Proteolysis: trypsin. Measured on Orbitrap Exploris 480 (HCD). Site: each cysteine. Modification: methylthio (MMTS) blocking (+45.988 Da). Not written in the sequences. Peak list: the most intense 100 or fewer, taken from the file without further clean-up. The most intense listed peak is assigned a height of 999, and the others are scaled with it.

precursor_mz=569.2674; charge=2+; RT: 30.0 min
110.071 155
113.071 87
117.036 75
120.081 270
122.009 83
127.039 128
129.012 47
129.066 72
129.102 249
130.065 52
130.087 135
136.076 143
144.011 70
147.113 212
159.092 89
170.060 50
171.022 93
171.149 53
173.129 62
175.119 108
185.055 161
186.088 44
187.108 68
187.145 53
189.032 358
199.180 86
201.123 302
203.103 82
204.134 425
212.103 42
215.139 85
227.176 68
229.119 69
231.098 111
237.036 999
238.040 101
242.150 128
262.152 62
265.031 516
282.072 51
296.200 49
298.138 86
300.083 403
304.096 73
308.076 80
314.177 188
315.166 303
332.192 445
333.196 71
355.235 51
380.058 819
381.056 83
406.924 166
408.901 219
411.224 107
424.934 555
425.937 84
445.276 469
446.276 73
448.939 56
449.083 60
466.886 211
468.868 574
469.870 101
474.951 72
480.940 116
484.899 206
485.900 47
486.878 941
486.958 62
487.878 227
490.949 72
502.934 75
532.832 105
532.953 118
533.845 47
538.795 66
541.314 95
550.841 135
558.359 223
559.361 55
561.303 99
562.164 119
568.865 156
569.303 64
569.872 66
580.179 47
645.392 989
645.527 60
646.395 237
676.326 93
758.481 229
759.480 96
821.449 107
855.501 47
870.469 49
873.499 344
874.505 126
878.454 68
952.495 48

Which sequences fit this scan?
DCDLSIIQGK
Probability: 99%

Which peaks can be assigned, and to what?
129.10 [y1-18], 130.09 [y1-17], 147.11 [y1], 173.13 [int LS-28], 186.09 [int QG], 187.11 [y2-17], 199.18 [int II-28], 201.12 [int LS], 204.13 [y2], 227.18 [int II], 229.12 [int DL], 237.04 [a2], 238.04 [a2 iso1], 242.15 [int IQ], 265.03 [b2], 315.17 [y3-17], 332.19 [y3], 333.20 [y3 iso1], 355.24 [int IIQ], 380.06 [b3], 445.28 [y4], 446.28 [y4 iso1], 558.36 [y5], 559.36 [y5 iso1], 562.16 [b5-18], 580.18 [b5], 645.39 [y6], 646.40 [y6 iso1], 758.48 [y7], 759.48 [y7 iso1], 873.50 [y8], 874.51 [y8 iso1]